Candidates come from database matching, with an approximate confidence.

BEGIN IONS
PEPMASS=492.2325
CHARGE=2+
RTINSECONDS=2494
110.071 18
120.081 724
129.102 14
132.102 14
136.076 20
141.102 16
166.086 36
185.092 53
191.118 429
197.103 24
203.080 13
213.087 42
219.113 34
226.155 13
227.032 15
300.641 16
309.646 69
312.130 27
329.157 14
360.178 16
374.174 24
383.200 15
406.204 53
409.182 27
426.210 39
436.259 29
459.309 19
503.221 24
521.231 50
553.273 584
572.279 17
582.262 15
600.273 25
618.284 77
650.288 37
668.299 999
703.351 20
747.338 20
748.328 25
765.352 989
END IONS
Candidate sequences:
1. AFPDGRSSF	0.99
Mods: none | Molecular formula: C44H62N12O14 | Measured neutral mass: 982.450 Da | Residues the ladder does not order: A1-F2, G5-S8
Explained peaks:
- F immonium, 120.081
- y1, 166.086
- internal PD-CO, 185.092
- a2, 191.118
- internal PD, 213.087
- b2, 219.113
- internal DGR, 329.157
- y7-H2O++, 374.174
- internal PDGR, 426.210
- y5, 553.273
- internal PDGRSS, 600.273
- y6-H2O, 650.288
- y6, 668.299
- y7-H2O, 747.338
- y7-NH3, 748.328
- y7, 765.352

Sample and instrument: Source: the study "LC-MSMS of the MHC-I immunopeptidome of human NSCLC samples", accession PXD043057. The sample was sourced from Homo sapiens. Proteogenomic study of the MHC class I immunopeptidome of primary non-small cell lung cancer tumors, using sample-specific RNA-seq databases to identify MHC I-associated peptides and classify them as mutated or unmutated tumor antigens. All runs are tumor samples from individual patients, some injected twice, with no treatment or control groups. Experimental condition: material: lung tumor tissue; clinical group: non-small cell lung carcinoma; extract: MHC class I immunoprecipitation (W6/32), eluted peptides. No digest: the peptides were measured without adding a protease. MS instrument: orbitrap.